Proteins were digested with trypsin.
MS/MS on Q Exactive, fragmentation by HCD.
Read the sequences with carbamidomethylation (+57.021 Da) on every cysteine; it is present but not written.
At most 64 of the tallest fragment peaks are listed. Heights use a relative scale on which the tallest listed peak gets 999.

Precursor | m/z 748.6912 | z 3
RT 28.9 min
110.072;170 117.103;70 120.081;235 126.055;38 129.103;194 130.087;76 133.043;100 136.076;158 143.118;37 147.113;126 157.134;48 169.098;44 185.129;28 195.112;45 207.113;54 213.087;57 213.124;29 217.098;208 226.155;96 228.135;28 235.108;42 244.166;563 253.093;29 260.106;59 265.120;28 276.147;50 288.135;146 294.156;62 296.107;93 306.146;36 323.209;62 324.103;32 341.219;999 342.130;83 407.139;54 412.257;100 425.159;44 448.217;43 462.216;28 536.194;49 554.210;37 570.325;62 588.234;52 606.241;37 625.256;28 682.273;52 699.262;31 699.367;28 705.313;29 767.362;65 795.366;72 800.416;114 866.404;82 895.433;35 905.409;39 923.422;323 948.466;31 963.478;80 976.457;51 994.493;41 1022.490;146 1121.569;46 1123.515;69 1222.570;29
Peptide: GVHN(+0.98)SEGLAGVVCYTESAAPPK
Probability correct: 95%
Mods: deamidation on N4 | Elemental formula: C96H150N26O34S | Monoisotopic mass: 2243.0528 Da | Cleavages seen: 16 of 21 | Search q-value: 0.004 | Precursor neutral mass: 2243.052 Da
Peak labels: 341.22 y3; 244.17 y2; 923.42 b10; 129.10 a2; 110.07 H immonium; 136.08 Y immonium; 1022.49 b11; 147.11 y1; 800.42 y8; 412.26 y4; 133.04 C(cam) immonium; 226.16 y2-H2O; 296.11 int CY-CO; 866.40 b9; 963.48 y9; 130.09 y1-NH3; 795.37 b8; 1123.52 y10; 294.16 b3; 323.21 y3-H2O; 570.33 y6; 260.11 int VC; 682.27 b7; 276.15 b3-H2O; 157.13 int LA-CO; 1121.57 b12; 195.11 int PP; 169.10 int AP; 994.49 a11; 905.41 b10-H2O; 895.43 a10; 324.10 int CY; 253.09 int HN(+0.98); 1222.57 y11; 228.14 int AGV; 699.37 y7; 185.13 int LA; 462.22 b10^2; 265.12 int YT; 625.26 b6